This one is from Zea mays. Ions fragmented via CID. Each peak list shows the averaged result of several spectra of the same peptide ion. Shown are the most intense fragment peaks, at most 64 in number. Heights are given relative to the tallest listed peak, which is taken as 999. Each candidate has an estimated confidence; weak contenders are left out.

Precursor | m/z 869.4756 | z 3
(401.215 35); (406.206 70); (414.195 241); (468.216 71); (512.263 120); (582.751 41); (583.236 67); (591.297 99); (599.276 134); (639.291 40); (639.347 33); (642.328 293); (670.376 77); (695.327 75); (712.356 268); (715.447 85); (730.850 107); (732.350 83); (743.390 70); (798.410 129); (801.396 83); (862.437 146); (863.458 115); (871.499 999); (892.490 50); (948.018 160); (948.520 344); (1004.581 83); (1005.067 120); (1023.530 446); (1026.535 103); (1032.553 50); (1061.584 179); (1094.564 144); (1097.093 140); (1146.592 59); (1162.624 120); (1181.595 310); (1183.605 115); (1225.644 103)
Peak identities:
406.206 → y3
642.328 → y5
798.410 → y7
1023.530 → y9
512.263 → y9++
1094.564 → y10
1181.595 → y11
591.297 → y11++
948.018 → y17++
1004.581 → y18++
1061.584 → y19++
1097.093 → y20++
1225.644 → y22++
414.195 → b4
599.276 → b6
712.356 → b7
695.327 → b7-NH3
863.458 → parent-H2O+++
948.520 → y17++ M+1
1005.067 → y18++ M+1
Candidates, best first:
#1 GVQEANIIFLNLISAPQGVHVVC(cam)K	0.90
Chemical formula: C117H192N32O33S; Monoisotopic mass: 2605.4050 Da; Intensity explained: 59%; Backbone bonds with an ion: 11 of 23